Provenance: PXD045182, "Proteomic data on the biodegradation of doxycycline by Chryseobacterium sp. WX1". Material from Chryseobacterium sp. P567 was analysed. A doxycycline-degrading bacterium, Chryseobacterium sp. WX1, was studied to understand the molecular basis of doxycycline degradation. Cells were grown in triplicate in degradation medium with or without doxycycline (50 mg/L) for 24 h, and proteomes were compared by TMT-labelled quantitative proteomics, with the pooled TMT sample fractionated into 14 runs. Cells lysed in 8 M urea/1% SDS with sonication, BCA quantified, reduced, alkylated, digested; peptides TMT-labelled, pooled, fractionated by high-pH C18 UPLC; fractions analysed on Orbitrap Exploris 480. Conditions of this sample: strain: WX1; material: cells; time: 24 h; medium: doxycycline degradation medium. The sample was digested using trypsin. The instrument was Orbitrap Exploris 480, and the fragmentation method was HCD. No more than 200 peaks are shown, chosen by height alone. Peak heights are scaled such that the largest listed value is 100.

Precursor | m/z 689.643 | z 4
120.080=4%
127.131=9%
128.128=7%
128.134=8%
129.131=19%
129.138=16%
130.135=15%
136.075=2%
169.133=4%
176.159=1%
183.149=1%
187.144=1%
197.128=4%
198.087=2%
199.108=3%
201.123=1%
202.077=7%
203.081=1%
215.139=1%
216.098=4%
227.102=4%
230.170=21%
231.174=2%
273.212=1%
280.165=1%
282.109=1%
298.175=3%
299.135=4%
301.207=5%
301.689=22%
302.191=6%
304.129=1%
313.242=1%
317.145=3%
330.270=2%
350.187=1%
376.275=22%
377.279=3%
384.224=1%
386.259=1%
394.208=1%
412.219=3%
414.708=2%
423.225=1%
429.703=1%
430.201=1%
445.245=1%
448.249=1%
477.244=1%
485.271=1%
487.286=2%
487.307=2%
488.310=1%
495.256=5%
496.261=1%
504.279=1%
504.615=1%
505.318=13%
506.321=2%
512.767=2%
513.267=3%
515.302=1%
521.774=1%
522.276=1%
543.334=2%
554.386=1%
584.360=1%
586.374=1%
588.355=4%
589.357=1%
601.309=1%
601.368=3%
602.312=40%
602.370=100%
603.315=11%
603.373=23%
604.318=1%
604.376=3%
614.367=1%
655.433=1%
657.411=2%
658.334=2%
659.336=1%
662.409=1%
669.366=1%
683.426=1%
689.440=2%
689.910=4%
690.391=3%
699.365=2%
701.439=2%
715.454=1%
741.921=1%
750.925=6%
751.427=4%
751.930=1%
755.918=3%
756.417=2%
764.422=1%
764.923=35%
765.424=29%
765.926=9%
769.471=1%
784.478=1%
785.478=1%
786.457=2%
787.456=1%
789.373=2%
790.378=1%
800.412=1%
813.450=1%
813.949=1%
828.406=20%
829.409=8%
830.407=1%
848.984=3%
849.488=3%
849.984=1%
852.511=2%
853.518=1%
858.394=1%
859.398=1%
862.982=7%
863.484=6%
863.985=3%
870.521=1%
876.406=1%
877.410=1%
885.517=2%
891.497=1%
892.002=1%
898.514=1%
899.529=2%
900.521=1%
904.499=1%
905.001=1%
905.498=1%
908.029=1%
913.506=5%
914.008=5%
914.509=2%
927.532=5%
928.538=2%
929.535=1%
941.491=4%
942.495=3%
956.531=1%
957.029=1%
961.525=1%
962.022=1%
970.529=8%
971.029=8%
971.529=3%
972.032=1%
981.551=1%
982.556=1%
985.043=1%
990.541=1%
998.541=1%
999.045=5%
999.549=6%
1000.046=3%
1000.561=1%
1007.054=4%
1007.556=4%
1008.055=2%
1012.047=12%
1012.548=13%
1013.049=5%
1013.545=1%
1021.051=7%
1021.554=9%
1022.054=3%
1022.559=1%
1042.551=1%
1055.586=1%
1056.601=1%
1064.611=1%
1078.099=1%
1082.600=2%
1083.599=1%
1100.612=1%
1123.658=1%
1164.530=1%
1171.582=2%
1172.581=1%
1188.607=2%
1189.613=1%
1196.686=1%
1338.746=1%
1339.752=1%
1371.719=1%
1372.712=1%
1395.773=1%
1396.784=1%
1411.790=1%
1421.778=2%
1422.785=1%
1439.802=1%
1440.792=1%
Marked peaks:
  127.131 reporter ion
  128.128 reporter ion
  128.134 reporter ion
  129.131 reporter ion
  129.138 reporter ion
  130.135 reporter ion
  169.133 internal-PV-CO
  187.144 internal-LT-CO
  197.128 internal-PV
  198.087 internal-TN-H2O
  199.108 internal-PE-CO
  201.123 internal-VT
  215.139 internal-LT
  216.098 internal-TN
  227.102 internal-PE
  230.170 cleaved tag
  231.174 cleaved tag 13C
  273.212 a(1)
  280.165 internal-PVT-H2O
  298.175 internal-PVT
  299.135 internal-TNT-H2O
  301.207 b(1)
  301.689 y(3)++
  302.191 y(3)++ 13C
  317.145 internal-TNT
  376.275 y(1)
  377.279 y(1) 13C
  412.219 internal-PVTN
  487.286 b(2)
  487.307 y(2)-H2O
  488.310 y(2)-H2O 13C
  505.318 y(2)
  506.321 y(2) 13C
  513.267 internal-PVTNT
  554.386 internal-K(tmt)PV
  584.360 y(3)-H2O
  588.355 internal-TEK(tmt)
  589.357 internal-TEK(tmt) 13C
  602.312 b(3)
  602.370 y(3)
  603.315 b(3) 13C
  603.373 y(3) 13C
  604.318 b(3) 13C2
  604.376 y(3) 13C2
  655.433 internal-K(tmt)PVT
  683.426 internal-EK(tmt)PV
  699.365 b(4)
  701.439 internal-LTEK(tmt)
  715.454 y(4)
  755.918 b(9)-H2O++
  756.417 b(9)-H2O++ 13C
  764.923 b(9)++
  765.424 b(9)++ 13C
  765.926 b(9)++ 13C2
  784.478 y(10)-NH3++
  800.412 a(5)
  813.450 b(10)++
  813.949 b(10)++ 13C
  828.406 b(5)
  829.409 b(5) 13C
  830.407 b(5) 13C2
  862.982 b(11)++
  863.484 b(11)++ 13C
  863.985 b(11)++ 13C2
  899.529 y(12)-NH3++
  904.499 b(12)-H2O++
  905.001 b(12)-H2O++ 13C
  905.498 b(12)-H2O++ 13C2
  908.029 y(12)++
  913.506 b(12)++
  914.008 b(12)++ 13C
  914.509 b(12)++ 13C2
  927.532 internal-PELTEK(tmt)
  928.538 internal-PELTEK(tmt) 13C
  929.535 internal-PELTEK(tmt) 13C2
  941.491 b(6)
  942.495 b(6) 13C
  961.525 b(13)-H2O++
  962.022 b(13)-H2O++ 13C
  970.529 b(13)++
  971.029 b(13)++ 13C
  971.529 b(13)++ 13C2
  972.032 b(13)++ 13C3
  1012.047 b(14)-H2O++
  1012.548 b(14)-H2O++ 13C
  1013.049 b(14)-H2O++ 13C2
  1013.545 b(14)-H2O++ 13C3
  1021.051 b(14)++
  1021.554 b(14)++ 13C
  1022.054 b(14)++ 13C2
  1022.559 b(14)++ 13C3
  1171.582 b(8)
  1172.581 b(8) 13C
Hits:
  (tmt)-AWDPELTEK(tmt)PVTNTIPEK(tmt), 99%
Formula: C117[13C]12H206N25[15N]3O37 | Intensity explained: 79% | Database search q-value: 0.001 | Stretches of unproven order: T7-E8